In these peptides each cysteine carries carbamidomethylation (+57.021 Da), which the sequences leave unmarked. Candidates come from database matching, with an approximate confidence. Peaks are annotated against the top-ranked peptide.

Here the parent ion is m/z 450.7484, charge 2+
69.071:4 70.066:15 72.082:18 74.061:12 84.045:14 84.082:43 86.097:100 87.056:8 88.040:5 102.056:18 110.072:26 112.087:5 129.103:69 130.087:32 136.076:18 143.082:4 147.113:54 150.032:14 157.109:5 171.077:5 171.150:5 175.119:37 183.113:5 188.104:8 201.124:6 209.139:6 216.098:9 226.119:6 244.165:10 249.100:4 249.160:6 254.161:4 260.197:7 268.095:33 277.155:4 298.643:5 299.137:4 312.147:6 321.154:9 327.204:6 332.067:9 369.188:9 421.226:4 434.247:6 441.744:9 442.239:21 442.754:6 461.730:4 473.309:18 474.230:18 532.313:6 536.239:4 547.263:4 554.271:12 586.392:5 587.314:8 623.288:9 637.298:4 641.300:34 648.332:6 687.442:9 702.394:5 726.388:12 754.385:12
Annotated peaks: 147.113 is y1+ +K, 260.197 is y2+ +I, 532.313 is y5+ +ANS, 254.161 is b2+ +RP, 369.188 is b3+ +D, 554.271 is b5+ +AN, 641.300 is b6+ +S, 321.154 is b6++, 754.385 is b7+ +I, 129.103 is y1-H2O+, 130.087 is y1-NH3+, 623.288 is b6-H2O+, 312.147 is b6-H2O++, 726.388 is a7+, 441.744 is precursor-H2O++, 442.239 is precursor-NH3++, 70.066 is immonium P, 84.082 is immonium K-NH3, 86.097 is immonium L/I, 87.056 is immonium N, 88.040 is immonium D, 112.087 is immonium R-NH3
First choice: RPDANSIK
Conf.: 99%
Mods: none | Calculated monoisotopic mass: 899.4825 Da | Share of listed intensity explained: 54% | Bonds covered: 5 of 7 | Source protein: Replication factor C subunit 1 (RFC1, P38630) | Organism: Saccharomyces cerevisiae | Residues the ladder does not order: R1-P2, A4-N5

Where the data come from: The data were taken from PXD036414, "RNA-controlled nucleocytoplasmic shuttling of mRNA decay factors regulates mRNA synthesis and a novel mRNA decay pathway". The sample comes from Saccharomyces cerevisiae. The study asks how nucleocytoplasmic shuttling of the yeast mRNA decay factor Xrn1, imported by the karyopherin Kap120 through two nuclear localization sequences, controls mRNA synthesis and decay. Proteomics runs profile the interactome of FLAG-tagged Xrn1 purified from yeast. Conditions of this sample: treatment: anti-FLAG pull-down (bait Xrn1-FLAG); extract: SDS-PAGE in-gel tryptic digest. The sample was digested using trypsin. Mass spectrometer Q Exactive, fragmentation HCD.